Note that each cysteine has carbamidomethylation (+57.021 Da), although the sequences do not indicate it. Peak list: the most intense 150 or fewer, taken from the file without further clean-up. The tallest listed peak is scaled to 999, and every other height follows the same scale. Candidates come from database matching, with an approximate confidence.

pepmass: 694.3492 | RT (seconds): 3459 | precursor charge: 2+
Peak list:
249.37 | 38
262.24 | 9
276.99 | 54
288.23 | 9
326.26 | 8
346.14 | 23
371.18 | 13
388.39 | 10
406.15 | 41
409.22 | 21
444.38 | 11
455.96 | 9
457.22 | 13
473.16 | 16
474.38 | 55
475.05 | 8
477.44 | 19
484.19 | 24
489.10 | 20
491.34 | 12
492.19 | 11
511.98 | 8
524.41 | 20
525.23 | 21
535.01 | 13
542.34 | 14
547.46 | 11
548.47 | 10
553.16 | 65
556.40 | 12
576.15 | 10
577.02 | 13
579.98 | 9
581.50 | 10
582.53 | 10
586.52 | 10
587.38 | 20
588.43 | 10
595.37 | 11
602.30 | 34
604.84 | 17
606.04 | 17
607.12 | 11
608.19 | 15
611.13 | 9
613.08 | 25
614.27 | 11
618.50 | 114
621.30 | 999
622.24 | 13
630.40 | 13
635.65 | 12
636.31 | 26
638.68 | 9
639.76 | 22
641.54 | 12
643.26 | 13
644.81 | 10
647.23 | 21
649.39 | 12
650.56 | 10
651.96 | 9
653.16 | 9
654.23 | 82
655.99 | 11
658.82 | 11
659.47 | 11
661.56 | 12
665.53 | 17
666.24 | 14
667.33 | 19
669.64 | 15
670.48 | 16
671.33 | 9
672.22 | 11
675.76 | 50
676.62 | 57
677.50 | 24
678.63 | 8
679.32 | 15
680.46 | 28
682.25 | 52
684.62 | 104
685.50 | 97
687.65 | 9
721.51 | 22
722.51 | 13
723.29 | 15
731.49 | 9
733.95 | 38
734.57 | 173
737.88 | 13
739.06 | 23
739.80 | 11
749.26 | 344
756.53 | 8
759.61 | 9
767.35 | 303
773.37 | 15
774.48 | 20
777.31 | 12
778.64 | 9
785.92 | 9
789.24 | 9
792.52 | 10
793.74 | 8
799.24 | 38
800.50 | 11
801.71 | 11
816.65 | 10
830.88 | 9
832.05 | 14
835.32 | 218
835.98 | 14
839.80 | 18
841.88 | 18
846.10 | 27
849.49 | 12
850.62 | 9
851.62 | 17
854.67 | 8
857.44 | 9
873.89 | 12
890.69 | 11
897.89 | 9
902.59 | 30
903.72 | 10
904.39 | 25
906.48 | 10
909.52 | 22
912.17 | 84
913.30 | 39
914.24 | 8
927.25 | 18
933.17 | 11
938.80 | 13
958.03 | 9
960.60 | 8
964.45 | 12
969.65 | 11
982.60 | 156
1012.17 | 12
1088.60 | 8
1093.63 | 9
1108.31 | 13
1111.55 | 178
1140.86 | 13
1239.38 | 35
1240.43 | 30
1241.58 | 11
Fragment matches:
409.22 → y(3) +FSR
621.30 → y(5) +PD
734.57 → y(6) +I
835.32 → y(7) +T
982.60 → y(8) +F
1111.55 → y(9) +E
276.99 → b(2) +YL
406.15 → b(3) +E
553.16 → b(4) +F
654.23 → b(5) +T
767.35 → b(6) +I
636.31 → b(5)-H2O
749.26 → b(6)-H2O
525.23 → a(4)
622.24 → y(5) isotope
Best match: YLEFTIPDFSR 99%
Modifications: none; Monoisotopic mass: 1386.6820 Da; Bonds covered: 6 of 10; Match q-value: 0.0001; Measured neutral mass: 1386.684 Da; Residues whose order the peaks leave open: Y1-L2, P7-D8, F9-R11

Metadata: The biological source of the sample is Verticillium longisporum. Recorded for this sample: strain: Vl43; material: culture supernatant (exoproteome); medium: simulated xylem medium; time: 4 days in test medium after 4 days pre-culture. Digestion was done with trypsin. Tandem mass spectra were obtained on LTQ Orbitrap Velos by means of CID fragmentation. Low-resolution MS/MS; allow 0.5 m/z on fragment masses.